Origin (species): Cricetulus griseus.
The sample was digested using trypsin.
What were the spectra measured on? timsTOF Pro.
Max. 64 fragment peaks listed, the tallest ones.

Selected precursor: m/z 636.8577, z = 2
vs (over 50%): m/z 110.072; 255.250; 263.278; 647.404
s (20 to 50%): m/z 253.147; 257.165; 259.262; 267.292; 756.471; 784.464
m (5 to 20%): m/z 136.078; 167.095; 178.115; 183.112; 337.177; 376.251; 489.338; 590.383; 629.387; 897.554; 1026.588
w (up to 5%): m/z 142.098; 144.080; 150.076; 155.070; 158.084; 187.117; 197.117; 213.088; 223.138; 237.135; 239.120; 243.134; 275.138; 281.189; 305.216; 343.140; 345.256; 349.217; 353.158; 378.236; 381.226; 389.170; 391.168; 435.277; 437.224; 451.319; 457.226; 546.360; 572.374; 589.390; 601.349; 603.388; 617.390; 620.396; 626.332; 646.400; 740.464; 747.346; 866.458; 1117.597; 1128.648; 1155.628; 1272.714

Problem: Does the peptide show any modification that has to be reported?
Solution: Affirmative: a TMTpro tag on the N-terminus.

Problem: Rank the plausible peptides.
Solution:
1. [TMTpro]-ALTGHLEEV	99%

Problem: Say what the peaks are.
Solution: Imm-H at 110.072, intact tag at 305.216, b1 at 376.251, b2 at 489.338, b3-H2O at 572.374, b3 at 590.383, b4 at 647.404, a5 at 756.471, b5 at 784.464, b6 at 897.554, b7 at 1026.588, b8 at 1155.628, prec at 1272.714

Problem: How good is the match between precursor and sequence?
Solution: By calculation the m/z is 636.8596, which means an error of -3.0 ppm.

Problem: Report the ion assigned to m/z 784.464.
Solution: The peak at m/z 784.464 belongs to b5, i.e. the first 5 residues (ALTGH), charge 1+.

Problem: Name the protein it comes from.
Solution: Annexin (Anxa1, G3I5L3), residues 99 to 107 (shared; other genes: 1).